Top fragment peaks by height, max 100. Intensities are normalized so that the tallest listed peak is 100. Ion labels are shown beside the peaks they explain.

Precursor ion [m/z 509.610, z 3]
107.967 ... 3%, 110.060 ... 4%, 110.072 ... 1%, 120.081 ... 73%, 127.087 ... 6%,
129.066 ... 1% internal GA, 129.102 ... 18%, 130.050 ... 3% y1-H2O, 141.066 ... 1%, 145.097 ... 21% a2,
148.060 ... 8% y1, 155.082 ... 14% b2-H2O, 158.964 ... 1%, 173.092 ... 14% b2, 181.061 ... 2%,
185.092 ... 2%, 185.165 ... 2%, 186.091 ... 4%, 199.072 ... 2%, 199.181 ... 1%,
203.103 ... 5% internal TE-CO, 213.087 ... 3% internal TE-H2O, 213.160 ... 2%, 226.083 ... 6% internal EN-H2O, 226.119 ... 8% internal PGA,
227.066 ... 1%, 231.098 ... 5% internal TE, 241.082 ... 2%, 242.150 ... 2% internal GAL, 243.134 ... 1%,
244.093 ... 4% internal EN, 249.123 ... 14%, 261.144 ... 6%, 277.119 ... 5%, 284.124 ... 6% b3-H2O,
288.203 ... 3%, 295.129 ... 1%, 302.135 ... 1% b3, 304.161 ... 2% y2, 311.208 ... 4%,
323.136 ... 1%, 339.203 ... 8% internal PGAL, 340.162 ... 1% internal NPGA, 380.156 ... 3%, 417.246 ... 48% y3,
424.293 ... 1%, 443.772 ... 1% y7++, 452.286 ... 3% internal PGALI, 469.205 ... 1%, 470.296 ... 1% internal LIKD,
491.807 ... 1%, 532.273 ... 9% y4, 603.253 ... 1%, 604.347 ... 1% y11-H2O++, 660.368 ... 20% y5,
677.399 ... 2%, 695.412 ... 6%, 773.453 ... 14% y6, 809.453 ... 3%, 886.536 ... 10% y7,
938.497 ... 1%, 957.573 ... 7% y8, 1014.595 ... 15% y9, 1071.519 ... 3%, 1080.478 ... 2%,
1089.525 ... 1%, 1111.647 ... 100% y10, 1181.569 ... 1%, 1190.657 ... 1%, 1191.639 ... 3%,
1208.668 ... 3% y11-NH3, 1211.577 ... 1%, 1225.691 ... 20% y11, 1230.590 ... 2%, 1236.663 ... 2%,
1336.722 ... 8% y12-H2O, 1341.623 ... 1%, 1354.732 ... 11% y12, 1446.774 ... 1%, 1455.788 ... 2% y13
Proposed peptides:
1. ATENPGALIKDIRE: 99%
Mods: none
Elemental formula: C65H111N19O23
Theoretical neutral mass: 1525.8100 Da
Matched intensity: 66%
Stretches of unproven order: none

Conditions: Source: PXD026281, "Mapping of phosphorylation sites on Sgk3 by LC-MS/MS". The sample was sourced from Homo sapiens. Experimental condition: strain: HEK 293T cells (expression host); material: purified recombinant Sgk3 protein; extract: GluC digest. The proteins had been digested by Glu-C. The measurements were made on Q Exactive. These are deconvoluted peaks, so an ion of higher charge, the precursor included, can appear at its 1+ m/z.